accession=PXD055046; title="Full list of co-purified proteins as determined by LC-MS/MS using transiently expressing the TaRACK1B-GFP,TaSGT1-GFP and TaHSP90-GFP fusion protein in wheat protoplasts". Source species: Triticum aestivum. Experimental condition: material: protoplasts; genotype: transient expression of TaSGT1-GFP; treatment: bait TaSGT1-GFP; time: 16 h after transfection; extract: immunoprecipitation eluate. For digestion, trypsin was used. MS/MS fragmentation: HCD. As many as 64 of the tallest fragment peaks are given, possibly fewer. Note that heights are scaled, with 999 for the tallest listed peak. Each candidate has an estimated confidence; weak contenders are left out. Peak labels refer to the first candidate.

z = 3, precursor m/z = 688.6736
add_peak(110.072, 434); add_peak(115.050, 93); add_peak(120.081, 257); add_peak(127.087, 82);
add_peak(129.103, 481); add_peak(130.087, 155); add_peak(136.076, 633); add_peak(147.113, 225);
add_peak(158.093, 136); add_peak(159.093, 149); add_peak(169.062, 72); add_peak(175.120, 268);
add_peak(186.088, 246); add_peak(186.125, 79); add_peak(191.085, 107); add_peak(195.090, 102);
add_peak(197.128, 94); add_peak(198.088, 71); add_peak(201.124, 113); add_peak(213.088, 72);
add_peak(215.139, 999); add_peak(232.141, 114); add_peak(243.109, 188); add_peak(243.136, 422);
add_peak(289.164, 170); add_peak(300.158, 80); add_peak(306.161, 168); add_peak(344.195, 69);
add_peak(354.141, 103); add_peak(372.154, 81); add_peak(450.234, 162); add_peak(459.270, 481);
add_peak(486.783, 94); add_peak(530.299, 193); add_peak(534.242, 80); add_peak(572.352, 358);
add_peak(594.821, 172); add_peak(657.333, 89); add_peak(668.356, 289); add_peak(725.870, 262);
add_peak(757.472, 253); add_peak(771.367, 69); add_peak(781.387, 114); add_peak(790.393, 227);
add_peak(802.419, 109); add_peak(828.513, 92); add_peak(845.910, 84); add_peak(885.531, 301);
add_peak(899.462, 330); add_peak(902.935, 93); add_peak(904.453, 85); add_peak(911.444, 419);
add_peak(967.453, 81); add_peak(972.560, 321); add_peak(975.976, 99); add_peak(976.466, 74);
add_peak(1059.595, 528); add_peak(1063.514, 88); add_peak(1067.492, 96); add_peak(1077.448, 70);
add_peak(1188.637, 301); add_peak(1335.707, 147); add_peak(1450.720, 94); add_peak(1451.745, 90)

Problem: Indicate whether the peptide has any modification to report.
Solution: No modification to report.

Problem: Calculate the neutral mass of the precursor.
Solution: A neutral mass of 2062.999 Da follows from (m/z − 1.00728) × 3.

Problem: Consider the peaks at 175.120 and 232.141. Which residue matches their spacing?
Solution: The spacing comes out at 57.021. That corresponds to glycine (G), residue mass 57.021.

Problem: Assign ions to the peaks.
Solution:
ion	m/z
y1 +R	175.120
y2 +G	232.141
y3 +G	289.164
y5 +GL	459.270
y6 +I	572.352
y8 +GK	757.472
y9 +A	828.513
y10 +G	885.531
y11 +S	972.560
y11^2	486.783
y12 +S	1059.595
y12^2	530.299
y13 +E	1188.637
y13^2	594.821
y14 +F	1335.707
y14^2	668.356
y15 +D	1450.720
y15^2	725.870
y16^2 +E	790.393
y19^2 +GGQ	911.444
y20^2 +E	975.976
b2 +LE	243.136
b3 +G	300.158
y1-NH3	158.093
y16-H2O^2	781.387
y17-NH3^2	845.910
y19-NH3^2	902.935
y20-NH3^2	967.453
a2	215.139
int GG	115.050
int GQ	186.088
int GK	186.125
int GGQ	243.109
int EGGQ	372.154
imm F	120.081

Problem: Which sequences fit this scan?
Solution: LEGGQEDFESSGAGKIGLGGR [99%]

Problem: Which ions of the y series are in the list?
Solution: y1, y2, y3, y5, y6, y8, y9, y10, y11, y12, y13, y14, y15, y16, y19 and y20.

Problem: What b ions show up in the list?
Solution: b2 and b3.

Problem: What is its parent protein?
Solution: Keratin, type I cytoskeletal 9 (KRT9, P35527, Homo sapiens), residues 458 to 478.

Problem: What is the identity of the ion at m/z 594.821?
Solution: m/z 594.821, ion y13^2, the last 13 residues (ESSGAGKIGLGGR), charge 2+.